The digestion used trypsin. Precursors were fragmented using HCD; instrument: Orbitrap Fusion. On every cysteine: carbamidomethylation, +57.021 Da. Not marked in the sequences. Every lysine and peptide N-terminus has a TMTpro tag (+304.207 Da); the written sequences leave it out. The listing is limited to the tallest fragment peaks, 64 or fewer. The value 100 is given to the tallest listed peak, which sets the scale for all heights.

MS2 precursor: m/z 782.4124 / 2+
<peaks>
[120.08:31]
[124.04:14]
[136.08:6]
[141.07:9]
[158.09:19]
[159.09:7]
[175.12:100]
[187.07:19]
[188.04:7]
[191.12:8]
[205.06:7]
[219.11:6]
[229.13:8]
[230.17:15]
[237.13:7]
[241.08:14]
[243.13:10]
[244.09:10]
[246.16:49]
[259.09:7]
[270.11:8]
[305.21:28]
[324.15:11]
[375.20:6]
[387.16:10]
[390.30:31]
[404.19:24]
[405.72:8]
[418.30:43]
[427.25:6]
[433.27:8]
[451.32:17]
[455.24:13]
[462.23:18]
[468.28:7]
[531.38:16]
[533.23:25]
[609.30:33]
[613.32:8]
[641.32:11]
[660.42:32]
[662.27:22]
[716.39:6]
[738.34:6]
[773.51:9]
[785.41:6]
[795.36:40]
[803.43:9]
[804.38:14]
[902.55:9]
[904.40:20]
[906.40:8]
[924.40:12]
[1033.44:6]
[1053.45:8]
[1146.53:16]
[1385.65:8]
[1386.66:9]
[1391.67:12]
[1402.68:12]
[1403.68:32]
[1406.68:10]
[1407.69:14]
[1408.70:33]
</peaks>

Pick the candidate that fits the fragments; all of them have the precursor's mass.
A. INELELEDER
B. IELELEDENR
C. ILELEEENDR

The answer is C.

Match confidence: 99%
Marked peaks:
175.12	y1
418.30	b1
660.42	b3
390.30	a1
305.21	whole tag
533.23	y4
404.19	y3
662.27	y5
904.40	y7
158.09	y1-NH3
531.38	b2
1146.53	y9
387.16	y3-NH3
773.51	b4
902.55	b5
1033.44	y8